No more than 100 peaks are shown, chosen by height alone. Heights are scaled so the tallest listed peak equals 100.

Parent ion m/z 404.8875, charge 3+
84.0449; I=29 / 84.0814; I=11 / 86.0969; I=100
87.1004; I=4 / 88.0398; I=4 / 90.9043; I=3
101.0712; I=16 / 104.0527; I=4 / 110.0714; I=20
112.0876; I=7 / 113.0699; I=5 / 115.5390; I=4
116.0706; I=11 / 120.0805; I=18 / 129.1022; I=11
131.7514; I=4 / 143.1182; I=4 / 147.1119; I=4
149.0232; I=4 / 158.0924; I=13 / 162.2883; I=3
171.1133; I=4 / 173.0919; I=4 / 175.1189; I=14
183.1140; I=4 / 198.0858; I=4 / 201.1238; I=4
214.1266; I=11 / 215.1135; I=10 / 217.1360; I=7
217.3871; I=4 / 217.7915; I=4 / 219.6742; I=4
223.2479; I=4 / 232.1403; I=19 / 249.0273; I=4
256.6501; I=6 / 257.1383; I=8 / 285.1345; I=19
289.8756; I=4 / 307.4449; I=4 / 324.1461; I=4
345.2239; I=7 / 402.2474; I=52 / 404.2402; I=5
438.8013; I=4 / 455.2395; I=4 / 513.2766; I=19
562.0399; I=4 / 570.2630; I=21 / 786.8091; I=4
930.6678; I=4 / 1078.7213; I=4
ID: HFGIDLQGIGR (0.99)
Modified residues: none; Molecular formula: C54H85N17O15; Precursor error: -0.4 ppm; Bond coverage: 7 of 10; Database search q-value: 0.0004; Source protein: Penicillin-binding, 1A family protein (BG04_5503, A0A0B6ACC0); Residues the ladder does not order: H1-F2, G3-I4, L6-Q7
What each peak is: y1 +R at 175.1189, y2 +G at 232.1403, y3 +I at 345.2239, y4 +G at 402.2474, b2 +HF at 285.1345, b4 +GI at 455.2395, b5 +D at 570.2630, y1-NH3 at 158.0924, y2-NH3 at 215.1135, y5-NH3 at 513.2766, b3-H2O at 324.1461, a2 at 257.1383, internal GI-CO at 143.1182, internal GI at 171.1133, imm. Q-NH3 at 84.0449, imm. L/I at 86.0969, imm. D at 88.0398, imm. Q at 101.0712, imm. H at 110.0714, imm. R-NH3 at 112.0876, imm. F at 120.0805, imm. L/I M+1 at 87.1004

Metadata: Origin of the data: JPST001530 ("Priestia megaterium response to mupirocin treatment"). The sample was prepared from Priestia megaterium NBRC 15308 = ATCC 14581. Proteomic analysis of Priestia megaterium cells on a Q Exactive mass spectrometer. Experimental condition: strain: NBRC 15308 (ATCC 14581). Proteins were proteolysed with trypsin. Source instrument: Q Exactive.